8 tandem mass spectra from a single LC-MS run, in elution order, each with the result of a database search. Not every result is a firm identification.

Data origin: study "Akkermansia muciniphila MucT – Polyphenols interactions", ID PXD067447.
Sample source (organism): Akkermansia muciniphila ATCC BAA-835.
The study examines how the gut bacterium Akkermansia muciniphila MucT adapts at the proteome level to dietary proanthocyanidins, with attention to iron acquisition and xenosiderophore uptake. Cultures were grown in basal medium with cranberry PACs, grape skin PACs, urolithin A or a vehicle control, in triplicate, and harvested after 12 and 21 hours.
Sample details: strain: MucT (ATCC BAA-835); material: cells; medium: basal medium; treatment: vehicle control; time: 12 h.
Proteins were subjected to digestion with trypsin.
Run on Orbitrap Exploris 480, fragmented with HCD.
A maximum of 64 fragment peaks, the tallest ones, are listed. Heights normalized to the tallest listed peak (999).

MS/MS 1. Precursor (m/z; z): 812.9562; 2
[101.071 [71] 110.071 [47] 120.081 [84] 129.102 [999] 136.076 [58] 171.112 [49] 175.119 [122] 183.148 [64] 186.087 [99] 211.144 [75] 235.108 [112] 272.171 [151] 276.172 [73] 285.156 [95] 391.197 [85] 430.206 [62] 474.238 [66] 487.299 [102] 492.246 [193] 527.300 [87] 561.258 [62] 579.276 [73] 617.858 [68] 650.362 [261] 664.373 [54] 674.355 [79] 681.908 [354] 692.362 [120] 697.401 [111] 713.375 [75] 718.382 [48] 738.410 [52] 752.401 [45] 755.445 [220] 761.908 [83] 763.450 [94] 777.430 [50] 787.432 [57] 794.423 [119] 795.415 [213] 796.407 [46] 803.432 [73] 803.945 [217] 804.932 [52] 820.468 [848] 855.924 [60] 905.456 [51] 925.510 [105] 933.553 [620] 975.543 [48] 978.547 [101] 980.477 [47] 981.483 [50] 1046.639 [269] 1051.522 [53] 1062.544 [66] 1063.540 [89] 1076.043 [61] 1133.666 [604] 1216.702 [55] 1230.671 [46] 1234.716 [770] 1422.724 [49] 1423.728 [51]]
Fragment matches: y1 +R 175.119, y2 +P 272.171, y4 +SK 487.299, y5 +Y 650.362, y6 +I 763.450, y7 +G 820.468, y8 +L 933.553, y9 +L 1046.639, y10 +S 1133.666, y11 +T 1234.716, y11^2 617.858, y12^2 +K 681.908, y13^2 +F 755.445, b3 +DFK 391.197, b4 +T 492.246, b5 +S 579.276, b6 +L 692.362, b9 +LGI 975.543, y11-H2O 1216.702, b4-H2O 474.238, b6-H2O 674.355, b7-H2O 787.432, a2 235.108, parent-H2O^2 803.945, internal LG 171.112, internal FK 276.172, Imm-F 120.081, Imm-Y 136.076
Suggested sequence: DFKTSLLGIYSKPR, probability 0.99
Cleavages seen: 12 of 13 | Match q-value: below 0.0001

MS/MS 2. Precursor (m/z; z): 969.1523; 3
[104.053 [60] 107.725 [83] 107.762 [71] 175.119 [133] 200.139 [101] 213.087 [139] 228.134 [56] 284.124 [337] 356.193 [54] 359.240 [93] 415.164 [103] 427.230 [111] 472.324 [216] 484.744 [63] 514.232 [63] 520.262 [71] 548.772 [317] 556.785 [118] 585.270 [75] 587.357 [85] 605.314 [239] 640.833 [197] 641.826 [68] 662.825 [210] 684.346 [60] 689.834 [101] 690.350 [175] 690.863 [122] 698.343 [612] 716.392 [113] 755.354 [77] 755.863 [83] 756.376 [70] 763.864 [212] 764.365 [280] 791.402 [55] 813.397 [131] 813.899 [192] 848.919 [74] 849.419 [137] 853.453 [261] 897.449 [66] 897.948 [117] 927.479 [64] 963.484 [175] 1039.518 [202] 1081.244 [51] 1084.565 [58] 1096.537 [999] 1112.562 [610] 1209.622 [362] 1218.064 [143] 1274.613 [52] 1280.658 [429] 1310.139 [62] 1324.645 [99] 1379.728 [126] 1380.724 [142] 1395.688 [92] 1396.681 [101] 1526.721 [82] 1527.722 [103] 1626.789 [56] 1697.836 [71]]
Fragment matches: y1 +R 175.119, y3 +AI 359.240, y4 +I 472.324, y5 +D 587.357, y6 +E 716.392, y7 +H 853.453, y7^2 427.230, y8^2 +D 484.744, y9 +A 1039.518, y9^2 520.262, y10 +G 1096.537, y10^2 548.772, y12 +AI 1280.658, y12^2 640.833, y13 +V 1379.728, y15^2 +AM 791.402, y17^2 +PD 897.449, b2 +NL 228.134, b3 +Q 356.193, b8 927.479, b11 +GGA 1112.562, b11^2 556.785, b12 +P 1209.622, b12^2 605.314, b13 +D 1324.645, b13^2 662.825, b14 +A 1395.688, b14^2 698.343, b15 +M 1526.721, b15^2 763.864, b16^2 +V 813.397, b17^2 +A 848.919, b14-NH3^2 689.834, b15-NH3^2 755.354, a2 200.139, a11 1084.565, parent-NH3^3 963.484, internal PD 213.087, internal APD 284.124, internal PDAM 415.164, internal PDAMV 514.232, internal PDAMVA 585.270, Imm-M 104.053, b15^2 iso1 764.365, b16^2 iso1 813.899, b17^2 iso1 849.419, y17^2 iso1 897.948, y13 iso1 1380.724, b14 iso1 1396.681, b15 iso1 1527.722
Suggested sequence: NLQGIRNMGGAPDAMVAIGADHEDIAIR, probability 0.99
Cleavages seen: 19 of 27 | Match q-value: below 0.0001

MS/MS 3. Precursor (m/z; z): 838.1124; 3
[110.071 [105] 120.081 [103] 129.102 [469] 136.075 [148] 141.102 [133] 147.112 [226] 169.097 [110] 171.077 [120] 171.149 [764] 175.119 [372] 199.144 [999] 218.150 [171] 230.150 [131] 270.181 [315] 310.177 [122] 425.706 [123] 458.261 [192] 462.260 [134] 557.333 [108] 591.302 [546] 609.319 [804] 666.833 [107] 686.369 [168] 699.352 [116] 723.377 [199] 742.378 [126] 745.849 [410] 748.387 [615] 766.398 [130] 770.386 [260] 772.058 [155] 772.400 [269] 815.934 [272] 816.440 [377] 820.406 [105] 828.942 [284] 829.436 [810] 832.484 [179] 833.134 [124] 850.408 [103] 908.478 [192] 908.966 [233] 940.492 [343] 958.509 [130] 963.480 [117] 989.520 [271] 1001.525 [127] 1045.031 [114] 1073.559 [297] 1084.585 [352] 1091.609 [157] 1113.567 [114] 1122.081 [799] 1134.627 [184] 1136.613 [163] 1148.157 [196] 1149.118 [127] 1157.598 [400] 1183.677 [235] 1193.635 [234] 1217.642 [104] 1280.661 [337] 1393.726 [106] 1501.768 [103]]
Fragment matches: y1 +K 147.112, y2 +Y 310.177, y5 +NQF 699.352, y6 +A 770.386, y8 +GI 940.492, y10 +PV 1136.613, y11 +G 1193.635, y12 +S 1280.661, y17^2 908.478, y19^2 +SV 1001.525, y20^2 +S 1045.031, y21^2 +G 1073.559, y22^2 +P 1122.081, y22^3 748.387, y23^2 +A 1157.598, b2 +VV 199.144, b3 +A 270.181, y1-H2O 129.102, y22-NH3^2 1113.567, a2 171.149, Imm-H 110.071, Imm-F 120.081, Imm-Y 136.075
Suggested sequence: VVAPGSSVGVEHLSGPVGIANQFYK, probability 0.99
Cleavages seen: 14 of 24 | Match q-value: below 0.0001

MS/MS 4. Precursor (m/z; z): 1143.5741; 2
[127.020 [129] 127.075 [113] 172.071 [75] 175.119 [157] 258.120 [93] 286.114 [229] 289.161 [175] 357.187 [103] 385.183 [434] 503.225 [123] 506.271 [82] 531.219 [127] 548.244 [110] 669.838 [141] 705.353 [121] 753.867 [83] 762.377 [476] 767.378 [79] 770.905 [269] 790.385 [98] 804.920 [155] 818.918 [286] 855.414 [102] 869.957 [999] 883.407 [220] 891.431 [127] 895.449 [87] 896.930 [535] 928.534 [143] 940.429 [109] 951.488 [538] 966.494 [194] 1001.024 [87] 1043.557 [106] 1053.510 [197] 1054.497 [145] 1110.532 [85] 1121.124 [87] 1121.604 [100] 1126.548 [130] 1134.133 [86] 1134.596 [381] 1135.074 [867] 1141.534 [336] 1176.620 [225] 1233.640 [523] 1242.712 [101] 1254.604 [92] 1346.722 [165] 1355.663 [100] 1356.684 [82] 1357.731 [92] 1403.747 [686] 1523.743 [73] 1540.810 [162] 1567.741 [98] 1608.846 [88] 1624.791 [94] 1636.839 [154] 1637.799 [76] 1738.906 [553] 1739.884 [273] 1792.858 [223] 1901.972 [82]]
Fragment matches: y1 +R 175.119, y7 895.449, y10 +PIA 1176.620, y11 +G 1233.640, y12 +L 1346.722, y13 +G 1403.747, y14 +H 1540.810, y14^2 770.905, y16 +PT 1738.906, y16^2 869.957, y17 +Y 1901.972, y17^2 951.488, y18^2 +V 1001.024, b2 +NG 172.071, b3 +N 286.114, b4 +V 385.183, b5 +Y 548.244, b8 +PTH 883.407, b9 +G 940.429, b10 +L 1053.510, b11 +G 1110.532, b5-NH3 531.219, a3 258.120, a4 357.187, a8 855.414, parent-NH3^2 1135.074, internal PTHGL 506.271
Suggested sequence: NGNVYPTHGLGPIAQYMNLAR, probability 0.99
Cleavages seen: 11 of 20 | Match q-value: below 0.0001

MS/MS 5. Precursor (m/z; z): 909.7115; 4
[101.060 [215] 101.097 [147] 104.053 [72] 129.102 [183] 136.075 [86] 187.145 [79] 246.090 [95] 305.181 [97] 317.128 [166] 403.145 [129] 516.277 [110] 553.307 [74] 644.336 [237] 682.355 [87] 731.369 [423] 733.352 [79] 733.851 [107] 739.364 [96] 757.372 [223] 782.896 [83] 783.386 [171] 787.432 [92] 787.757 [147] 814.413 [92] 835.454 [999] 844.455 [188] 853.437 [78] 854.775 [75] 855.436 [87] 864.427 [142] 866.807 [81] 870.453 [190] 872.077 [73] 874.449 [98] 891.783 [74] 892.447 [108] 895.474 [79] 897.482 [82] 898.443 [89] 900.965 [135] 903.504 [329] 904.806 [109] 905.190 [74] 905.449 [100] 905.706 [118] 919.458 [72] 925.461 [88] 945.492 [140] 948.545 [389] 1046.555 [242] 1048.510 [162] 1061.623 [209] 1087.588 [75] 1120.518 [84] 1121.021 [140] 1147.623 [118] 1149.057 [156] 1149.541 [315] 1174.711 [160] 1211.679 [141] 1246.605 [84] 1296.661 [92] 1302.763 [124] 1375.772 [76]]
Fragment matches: y5 516.277, y7 +GA 644.336, y8 +S 731.369, y9 +I 844.455, y10 +T 945.492, y11 +T 1046.555, b14^2 814.413, y1-H2O 129.102, b11-H2O 1296.661, parent-NH3^4 905.449, Imm-M 104.053, parent-NH3^4 iso1 905.706
Suggested sequence: MLEAVEREIRSNAQKMSLMESGVTTISGAPSGQK, probability 0.60

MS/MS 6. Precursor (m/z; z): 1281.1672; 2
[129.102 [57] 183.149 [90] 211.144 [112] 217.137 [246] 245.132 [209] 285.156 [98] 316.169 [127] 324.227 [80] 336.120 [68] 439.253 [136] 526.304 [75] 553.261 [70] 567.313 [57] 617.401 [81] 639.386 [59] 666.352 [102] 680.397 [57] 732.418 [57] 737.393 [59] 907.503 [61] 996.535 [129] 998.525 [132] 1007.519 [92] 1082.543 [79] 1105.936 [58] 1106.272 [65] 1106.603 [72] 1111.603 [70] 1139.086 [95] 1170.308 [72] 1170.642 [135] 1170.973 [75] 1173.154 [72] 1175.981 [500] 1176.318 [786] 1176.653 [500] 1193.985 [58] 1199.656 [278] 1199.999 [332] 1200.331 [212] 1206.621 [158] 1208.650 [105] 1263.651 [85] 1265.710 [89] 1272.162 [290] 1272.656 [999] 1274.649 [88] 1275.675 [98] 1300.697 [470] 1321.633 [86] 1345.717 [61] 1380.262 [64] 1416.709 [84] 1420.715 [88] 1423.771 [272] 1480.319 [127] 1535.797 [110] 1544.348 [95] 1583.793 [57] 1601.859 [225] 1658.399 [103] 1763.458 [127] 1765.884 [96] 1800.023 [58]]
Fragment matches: y6 732.418, y8 +HE 998.525, y9 +I 1111.603, y10 +Y 1274.649, y11 +A 1345.717, y15 1765.884, y17^2 +LL 996.535, y19^2 +GD 1082.543, y20^2 +I 1139.086, b3 +QGV 285.156, y1-H2O 129.102, b6-NH3 553.261, b7-NH3 666.352, parent-H2O^2 1272.162, parent-NH3^2 1272.656
Suggested sequence: QGVIGDLLYGEAAYIHELRGQMK, probability 0.90
Cleavages seen: 9 of 22 | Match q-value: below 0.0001
Probably mixed in: MIAPIIDQLSTELAGKIKVGKVDVDANNGLAATYGVR/3 at m/z 1281.04, with b2 245.132, b3 316.169, b5 526.304, b6 639.386, y7 737.393, y9 907.503, y12 1206.621, y14 1420.715

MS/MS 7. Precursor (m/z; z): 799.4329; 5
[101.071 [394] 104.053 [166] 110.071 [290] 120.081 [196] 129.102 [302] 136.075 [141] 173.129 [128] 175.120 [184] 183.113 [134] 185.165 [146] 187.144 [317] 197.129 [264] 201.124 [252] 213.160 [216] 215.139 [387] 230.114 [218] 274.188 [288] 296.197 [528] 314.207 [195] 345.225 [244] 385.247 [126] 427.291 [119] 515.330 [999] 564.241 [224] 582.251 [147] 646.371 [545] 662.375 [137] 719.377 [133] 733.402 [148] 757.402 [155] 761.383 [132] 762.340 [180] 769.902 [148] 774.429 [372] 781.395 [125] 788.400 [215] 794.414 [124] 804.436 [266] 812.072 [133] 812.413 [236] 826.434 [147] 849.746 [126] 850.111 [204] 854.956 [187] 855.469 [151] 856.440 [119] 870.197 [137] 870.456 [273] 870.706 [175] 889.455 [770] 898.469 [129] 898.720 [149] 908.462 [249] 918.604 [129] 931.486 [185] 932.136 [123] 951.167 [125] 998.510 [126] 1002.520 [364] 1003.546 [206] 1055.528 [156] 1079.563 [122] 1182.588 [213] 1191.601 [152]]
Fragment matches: y1 +R 175.120, y2 +V 274.188, y3 +A 345.225, y5 +GI 515.330, y6 +M 646.371, y7 +Q 774.429, y8 +D 889.455, y25^3 898.469, b2 +LT 215.139, b3 +V 314.207, b4 +L 427.291, y7-NH3 757.402, b2-H2O 197.129, b3-H2O 296.197, a2 187.144, internal TV-CO 173.129, internal TV-H2O 183.113, internal VL-CO 185.165, internal TV 201.124, internal VL 213.160, internal TVLA 385.247, Imm-Q 101.071, Imm-M 104.053, Imm-H 110.071, Imm-Y 136.075
Suggested sequence: LTVLAPDVPHSAVVSVLAEGVHHYDLGTLLDQMGIAVR, probability 0.90
Cleavages seen: 11 of 37 | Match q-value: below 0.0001

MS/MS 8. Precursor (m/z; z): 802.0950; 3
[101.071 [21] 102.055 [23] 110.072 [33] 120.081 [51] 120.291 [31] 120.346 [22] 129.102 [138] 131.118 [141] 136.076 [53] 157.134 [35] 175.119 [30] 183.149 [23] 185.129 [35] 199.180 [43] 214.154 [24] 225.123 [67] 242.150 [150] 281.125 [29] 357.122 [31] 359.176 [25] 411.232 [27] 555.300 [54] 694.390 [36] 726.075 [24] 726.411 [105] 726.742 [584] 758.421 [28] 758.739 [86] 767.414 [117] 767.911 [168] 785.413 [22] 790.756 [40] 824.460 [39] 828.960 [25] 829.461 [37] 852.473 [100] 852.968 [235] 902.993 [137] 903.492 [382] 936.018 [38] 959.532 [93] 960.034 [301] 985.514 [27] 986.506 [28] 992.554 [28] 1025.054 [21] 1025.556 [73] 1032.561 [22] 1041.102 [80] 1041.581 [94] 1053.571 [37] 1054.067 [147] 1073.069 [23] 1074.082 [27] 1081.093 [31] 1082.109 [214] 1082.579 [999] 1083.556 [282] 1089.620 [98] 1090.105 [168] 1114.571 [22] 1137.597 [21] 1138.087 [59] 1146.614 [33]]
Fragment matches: y1 +R 175.119, y10^2 555.300, y14^2 767.414, y16^2 +GL 852.473, y17^2 +T 902.993, y18^2 +L 959.532, y19^2 +M 1025.054, y20^2 +G 1053.571, b2 +LQ 242.150, b14^2 726.411, y14-H2O^2 758.421, y21-H2O^2 1073.069, y22-NH3^2 1137.597, b2-NH3 225.123, a2 214.154, Imm-Q 101.071, Imm-F 120.081, y14^2 iso1 767.911
Suggested sequence: LQGGMLTGLPVLDRLALFCGSSR, probability 0.90
Cleavages seen: 10 of 22 | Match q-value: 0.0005